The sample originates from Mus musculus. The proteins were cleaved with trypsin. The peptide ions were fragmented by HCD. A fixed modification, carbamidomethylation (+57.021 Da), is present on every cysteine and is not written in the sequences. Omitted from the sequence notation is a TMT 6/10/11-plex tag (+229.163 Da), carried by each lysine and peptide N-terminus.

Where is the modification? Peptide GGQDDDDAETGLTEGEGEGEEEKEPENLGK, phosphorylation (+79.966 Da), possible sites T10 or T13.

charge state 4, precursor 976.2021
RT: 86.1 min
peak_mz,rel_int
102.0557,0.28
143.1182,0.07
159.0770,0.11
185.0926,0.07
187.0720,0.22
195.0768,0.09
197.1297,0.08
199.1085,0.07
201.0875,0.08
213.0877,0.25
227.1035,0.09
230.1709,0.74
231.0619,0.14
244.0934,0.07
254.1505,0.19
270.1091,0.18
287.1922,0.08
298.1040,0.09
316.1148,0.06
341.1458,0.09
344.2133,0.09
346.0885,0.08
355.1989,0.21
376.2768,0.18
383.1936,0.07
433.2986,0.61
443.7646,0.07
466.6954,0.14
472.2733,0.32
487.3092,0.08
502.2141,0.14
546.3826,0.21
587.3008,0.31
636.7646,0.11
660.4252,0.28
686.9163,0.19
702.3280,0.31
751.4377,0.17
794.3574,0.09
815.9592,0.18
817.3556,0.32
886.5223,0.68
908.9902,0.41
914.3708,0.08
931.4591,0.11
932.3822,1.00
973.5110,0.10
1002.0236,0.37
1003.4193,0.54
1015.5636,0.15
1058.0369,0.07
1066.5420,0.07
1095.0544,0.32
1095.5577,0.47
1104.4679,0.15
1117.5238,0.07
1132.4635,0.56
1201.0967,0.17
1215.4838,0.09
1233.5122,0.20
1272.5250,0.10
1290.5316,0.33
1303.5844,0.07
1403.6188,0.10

The residue carrying it is T13: GGQDDDDAETGLT[Phospho]EGEGEGEEEKEPENLGK. The observation of b10 at 1233.5122, b11 at 1290.5316 and b12 at 1403.6188 is consistent with T13 and inconsistent with T10.

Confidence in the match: 0.99
Marked peaks: 932.3822: b7 | 230.1709: intact tag | 886.5223: y6 | 433.2986: y2 | 1132.4635: b9 | 1003.4193: b8 | 1095.5577: y16 2+ isotope | 908.9902: y12 2+ | 1002.0236: y14 2+ | 1290.5316: b11 | 472.2733: b3 | 817.3556: b6 | 1095.0544: y16 2+ | 702.3280: b5 | 587.3008: b4 | 660.4252: y4 | 102.0557: immonium E | 187.0720: DA internal | 546.3826: y3 | 1233.5122: b10 | 686.9163: y8 2+ | 815.9592: y10 2+ | 376.2768: y1 | 1201.0967: y18-H3PO4 2+ | 751.4377: y9 2+ | 1104.4679: a9 | 1015.5636: y7 | 231.0619: DD internal | 159.0770: TG internal | 973.5110: y13 2+ | 1272.5250: b11-H2O | 1403.6188: b12 | 298.1040: DAE-H2O internal | 227.1035: EP internal | 341.1458: PEN internal | 344.2133: b2 | 346.0885: DDD internal | 487.3092: EK internal | 914.3708: b7-H2O | 287.1922: b1 | 201.0875: AE internal | 1066.5420: y15 2+ | 199.1085: EP-CO internal | 443.7646: y6 2+ | 1058.0369: y15-NH3 2+ | 244.0934: QD internal | 316.1148: DAE internal